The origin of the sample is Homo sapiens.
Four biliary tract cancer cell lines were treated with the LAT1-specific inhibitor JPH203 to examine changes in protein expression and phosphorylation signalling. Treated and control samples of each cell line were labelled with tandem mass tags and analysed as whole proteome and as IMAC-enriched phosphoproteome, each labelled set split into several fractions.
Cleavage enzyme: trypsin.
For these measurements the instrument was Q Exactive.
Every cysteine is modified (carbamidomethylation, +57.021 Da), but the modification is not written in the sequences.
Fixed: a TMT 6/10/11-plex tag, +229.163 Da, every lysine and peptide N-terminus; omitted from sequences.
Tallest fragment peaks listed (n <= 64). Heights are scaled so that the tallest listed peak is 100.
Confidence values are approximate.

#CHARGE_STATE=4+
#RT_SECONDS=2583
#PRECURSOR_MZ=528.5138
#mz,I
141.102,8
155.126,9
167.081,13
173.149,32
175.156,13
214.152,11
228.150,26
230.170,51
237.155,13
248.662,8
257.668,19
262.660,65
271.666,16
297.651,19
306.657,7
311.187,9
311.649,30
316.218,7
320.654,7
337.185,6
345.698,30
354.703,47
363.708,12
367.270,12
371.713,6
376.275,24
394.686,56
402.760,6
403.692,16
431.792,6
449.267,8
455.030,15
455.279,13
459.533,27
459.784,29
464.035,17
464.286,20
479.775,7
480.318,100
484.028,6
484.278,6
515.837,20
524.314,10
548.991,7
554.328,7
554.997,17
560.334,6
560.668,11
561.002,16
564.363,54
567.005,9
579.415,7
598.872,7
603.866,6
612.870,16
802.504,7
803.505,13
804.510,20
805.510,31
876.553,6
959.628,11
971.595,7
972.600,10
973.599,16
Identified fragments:
* 228.15 = b2-H3PO4++
* 230.17 = tag ion
* 311.65 = b3-H3PO4++
* 367.27 = y2++
* 376.28 = y1
* 431.79 = y3++
* 480.32 = y4++
* 515.84 = y5++
* 564.36 = y6++
* 598.87 = y7-H3PO4++
* 959.63 = y4
Proposed peptides: {"S(+79.97)RS(+79.97)PS(+79.97)PAPEKK": "probable"}
Mods: phosphorylation on S1, phosphorylation on S3 and phosphorylation on S5
Calculated monoisotopic mass: 2110.0235 Da
Backbone bonds with an ion: 6 of 10
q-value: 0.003
Protein's organism: Homo sapiens